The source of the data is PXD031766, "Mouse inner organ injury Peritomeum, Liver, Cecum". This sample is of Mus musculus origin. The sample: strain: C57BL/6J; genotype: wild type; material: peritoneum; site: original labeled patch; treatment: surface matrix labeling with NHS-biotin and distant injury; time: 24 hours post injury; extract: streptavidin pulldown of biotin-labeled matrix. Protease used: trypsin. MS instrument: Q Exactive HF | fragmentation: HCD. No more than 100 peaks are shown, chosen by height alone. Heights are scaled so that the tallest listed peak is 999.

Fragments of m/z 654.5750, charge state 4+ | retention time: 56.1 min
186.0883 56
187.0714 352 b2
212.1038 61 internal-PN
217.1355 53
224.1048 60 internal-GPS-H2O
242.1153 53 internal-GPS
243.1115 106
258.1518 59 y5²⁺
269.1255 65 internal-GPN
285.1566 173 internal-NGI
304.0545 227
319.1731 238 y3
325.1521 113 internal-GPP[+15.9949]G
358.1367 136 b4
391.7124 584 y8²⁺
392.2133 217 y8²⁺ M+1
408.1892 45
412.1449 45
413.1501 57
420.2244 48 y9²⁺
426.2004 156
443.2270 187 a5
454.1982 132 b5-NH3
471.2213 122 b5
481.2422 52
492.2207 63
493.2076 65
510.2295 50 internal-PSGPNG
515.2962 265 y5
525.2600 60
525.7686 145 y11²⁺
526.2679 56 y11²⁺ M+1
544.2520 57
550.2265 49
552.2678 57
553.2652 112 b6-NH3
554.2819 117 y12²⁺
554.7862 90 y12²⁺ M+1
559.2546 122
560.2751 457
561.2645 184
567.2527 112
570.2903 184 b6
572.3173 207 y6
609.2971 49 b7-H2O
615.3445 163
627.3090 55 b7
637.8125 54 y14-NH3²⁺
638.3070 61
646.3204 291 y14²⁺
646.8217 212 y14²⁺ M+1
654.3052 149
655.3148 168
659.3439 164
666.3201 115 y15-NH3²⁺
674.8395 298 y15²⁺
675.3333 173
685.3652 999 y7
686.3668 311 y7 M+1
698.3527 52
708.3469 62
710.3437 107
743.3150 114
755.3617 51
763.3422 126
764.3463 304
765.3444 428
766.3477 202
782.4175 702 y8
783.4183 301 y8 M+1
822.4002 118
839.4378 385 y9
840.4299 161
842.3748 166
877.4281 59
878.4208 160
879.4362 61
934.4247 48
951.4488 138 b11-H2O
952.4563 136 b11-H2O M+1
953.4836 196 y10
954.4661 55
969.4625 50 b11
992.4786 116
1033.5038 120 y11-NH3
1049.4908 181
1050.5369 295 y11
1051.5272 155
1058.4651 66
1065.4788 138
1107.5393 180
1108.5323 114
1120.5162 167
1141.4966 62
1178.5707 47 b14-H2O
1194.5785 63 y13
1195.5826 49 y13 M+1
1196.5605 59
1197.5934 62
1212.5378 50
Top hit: GENGIVGPTGSVGAAGPSGPNGPP[+15.9949]GPVGSR (prob. 90%)
Calculated monoisotopic mass: 2614.2736 Da
Mass error: -1.0 ppm
Matched intensity: 57%
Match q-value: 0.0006
From protein: Collagen alpha-2(I) chain (Col1a2, Q01149)
Organism: Mus musculus